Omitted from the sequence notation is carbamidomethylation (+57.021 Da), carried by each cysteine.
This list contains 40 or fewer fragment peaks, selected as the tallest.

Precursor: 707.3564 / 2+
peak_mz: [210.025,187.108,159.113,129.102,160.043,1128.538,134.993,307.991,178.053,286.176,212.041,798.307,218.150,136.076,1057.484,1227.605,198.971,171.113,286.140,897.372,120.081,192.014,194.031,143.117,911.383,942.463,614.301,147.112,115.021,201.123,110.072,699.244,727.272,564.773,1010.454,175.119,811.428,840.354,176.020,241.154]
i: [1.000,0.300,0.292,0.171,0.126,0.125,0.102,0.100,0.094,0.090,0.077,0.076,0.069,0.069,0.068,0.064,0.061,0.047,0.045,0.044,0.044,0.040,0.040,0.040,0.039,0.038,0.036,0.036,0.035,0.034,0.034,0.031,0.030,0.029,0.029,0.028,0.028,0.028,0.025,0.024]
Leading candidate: SVVADMDEHVLKA 0.99
Modifications: none
Error: +0.9 ppm
Bonds covered: 6 of 12
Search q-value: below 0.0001
Protein: MLP-like protein 329 (MLP329, Q9ZVF2)
Residues: 139-151
Species: Arabidopsis thaliana
Measured neutral mass: 1412.698 Da
Residues whose order the peaks leave open: S1-V2, D7-L11, K12-A13
Matched peaks: 110.072 (imm H), 159.113 (a(2)), 187.108 (b(2)), 201.123 (y(2)-17), 218.150 (y(2)), 286.140 (VAD internal), 286.176 (b(3)), 564.773 (y(10)^2), 614.301 (y(11)^2), 811.428 (y(7)), 942.463 (y(8)), 1057.484 (y(9)), 1128.538 (y(10)), 1227.605 (y(11))

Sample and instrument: This sample is of Arabidopsis thaliana origin. Conditions of this sample: material: seedlings, GFP immunoprecipitate. Protein cleavage by trypsin. Recorded on Q Exactive Plus.